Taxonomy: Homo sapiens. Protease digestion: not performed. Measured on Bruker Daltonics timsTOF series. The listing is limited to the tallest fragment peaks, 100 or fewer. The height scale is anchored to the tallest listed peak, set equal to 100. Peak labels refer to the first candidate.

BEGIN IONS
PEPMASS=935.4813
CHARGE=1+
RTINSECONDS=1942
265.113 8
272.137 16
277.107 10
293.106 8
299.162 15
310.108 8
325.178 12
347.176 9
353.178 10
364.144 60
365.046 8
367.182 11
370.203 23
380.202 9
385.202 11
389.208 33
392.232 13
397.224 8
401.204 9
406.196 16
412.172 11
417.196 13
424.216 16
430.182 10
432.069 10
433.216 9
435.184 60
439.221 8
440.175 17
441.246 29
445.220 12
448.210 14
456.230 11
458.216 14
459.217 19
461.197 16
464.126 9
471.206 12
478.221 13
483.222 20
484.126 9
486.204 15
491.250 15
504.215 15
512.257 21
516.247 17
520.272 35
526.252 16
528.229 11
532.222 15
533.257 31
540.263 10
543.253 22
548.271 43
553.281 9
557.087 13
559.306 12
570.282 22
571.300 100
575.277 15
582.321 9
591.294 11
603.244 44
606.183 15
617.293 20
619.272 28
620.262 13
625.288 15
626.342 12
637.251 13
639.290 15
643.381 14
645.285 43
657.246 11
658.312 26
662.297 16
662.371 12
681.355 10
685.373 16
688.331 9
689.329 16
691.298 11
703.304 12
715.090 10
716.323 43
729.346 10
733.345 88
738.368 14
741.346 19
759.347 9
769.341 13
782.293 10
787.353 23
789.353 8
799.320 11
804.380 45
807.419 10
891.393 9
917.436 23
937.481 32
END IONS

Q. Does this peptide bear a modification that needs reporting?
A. The answer is no.

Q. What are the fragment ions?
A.
m/z 643.381: y7
m/z 293.106: b2 +YE
m/z 364.144: b3 +A
m/z 435.184: b4 +A
m/z 548.271: b5 +L
m/z 662.297: b6 +N
m/z 733.345: b7 +A
m/z 804.380: b8 +A
m/z 370.203: y4-H2O
m/z 626.342: y7-NH3
m/z 645.285: b6-NH3
m/z 716.323: b7-NH3
m/z 787.353: b8-NH3
m/z 265.113: a2
m/z 520.272: a5
m/z 917.436: p-H2O
m/z 385.202: EAAL internal

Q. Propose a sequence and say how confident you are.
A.
* YEAALNAAL (0.99)